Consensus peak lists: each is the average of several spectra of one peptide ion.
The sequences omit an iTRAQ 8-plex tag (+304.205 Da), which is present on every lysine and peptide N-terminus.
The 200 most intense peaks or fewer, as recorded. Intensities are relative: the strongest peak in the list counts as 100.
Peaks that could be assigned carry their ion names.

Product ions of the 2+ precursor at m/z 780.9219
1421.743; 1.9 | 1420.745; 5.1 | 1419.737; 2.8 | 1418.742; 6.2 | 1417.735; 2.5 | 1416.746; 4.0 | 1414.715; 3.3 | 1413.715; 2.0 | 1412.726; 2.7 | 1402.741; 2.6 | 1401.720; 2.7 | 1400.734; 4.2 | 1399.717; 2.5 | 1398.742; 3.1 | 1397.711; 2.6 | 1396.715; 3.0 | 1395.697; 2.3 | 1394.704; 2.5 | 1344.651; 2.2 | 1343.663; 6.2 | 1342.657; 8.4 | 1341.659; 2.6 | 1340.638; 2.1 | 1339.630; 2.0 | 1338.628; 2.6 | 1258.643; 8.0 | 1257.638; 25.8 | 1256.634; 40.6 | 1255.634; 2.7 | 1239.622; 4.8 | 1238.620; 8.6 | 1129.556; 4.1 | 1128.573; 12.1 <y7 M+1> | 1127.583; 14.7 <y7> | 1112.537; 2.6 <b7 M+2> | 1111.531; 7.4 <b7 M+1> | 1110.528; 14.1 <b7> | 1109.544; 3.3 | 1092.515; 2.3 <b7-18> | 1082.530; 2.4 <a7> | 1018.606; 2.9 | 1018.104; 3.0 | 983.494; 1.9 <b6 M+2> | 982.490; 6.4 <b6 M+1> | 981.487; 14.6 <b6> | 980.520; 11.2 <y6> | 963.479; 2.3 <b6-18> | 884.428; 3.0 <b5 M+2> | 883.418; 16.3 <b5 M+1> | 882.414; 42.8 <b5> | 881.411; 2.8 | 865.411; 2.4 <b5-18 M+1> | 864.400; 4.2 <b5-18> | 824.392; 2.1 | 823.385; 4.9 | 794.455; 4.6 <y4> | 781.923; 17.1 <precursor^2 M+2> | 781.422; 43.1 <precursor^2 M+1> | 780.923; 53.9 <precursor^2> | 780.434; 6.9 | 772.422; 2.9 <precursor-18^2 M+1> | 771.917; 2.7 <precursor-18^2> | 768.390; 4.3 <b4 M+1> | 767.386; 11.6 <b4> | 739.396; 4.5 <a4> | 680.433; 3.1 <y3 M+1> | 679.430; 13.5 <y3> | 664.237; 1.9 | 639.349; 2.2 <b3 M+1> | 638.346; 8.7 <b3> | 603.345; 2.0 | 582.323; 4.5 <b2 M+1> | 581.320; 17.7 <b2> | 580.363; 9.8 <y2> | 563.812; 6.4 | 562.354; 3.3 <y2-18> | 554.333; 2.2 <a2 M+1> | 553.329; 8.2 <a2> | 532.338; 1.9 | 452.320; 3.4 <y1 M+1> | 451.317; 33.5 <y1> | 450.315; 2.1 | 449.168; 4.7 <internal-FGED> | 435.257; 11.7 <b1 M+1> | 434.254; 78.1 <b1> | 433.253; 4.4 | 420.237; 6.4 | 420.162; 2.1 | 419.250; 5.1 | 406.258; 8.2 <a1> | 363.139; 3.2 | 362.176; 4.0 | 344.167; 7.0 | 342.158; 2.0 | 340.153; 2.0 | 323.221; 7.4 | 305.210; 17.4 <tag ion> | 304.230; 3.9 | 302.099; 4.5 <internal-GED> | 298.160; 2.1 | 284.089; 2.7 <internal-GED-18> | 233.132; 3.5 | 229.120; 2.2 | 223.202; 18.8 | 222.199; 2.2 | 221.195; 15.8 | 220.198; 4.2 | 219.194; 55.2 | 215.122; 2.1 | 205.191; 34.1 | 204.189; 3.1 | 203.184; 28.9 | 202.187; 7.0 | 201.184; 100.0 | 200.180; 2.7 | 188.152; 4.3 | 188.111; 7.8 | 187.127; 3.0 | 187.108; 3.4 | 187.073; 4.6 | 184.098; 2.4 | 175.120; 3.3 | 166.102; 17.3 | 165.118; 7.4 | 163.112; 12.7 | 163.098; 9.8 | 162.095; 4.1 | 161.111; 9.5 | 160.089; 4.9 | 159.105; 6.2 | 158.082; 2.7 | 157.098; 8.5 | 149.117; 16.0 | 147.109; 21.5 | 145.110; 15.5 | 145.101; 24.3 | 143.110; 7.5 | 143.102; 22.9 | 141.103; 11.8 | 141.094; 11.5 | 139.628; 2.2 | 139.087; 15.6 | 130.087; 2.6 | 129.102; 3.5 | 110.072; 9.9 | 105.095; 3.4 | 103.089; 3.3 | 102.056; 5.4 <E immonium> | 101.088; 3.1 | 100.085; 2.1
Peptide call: EFGEDVEK [near certain]
Modified residues: only the fixed ones; Chemical formula: C55[13C]14H109N15[15N]2O23; Monoisotopic mass: 1559.8293 Da; Share of listed intensity explained: 40%; Taxon: Escherichia coli; Stretches of unproven order: none

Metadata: In terms of species, the sample is from Escherichia coli. The spectra were recorded with HCD fragmentation.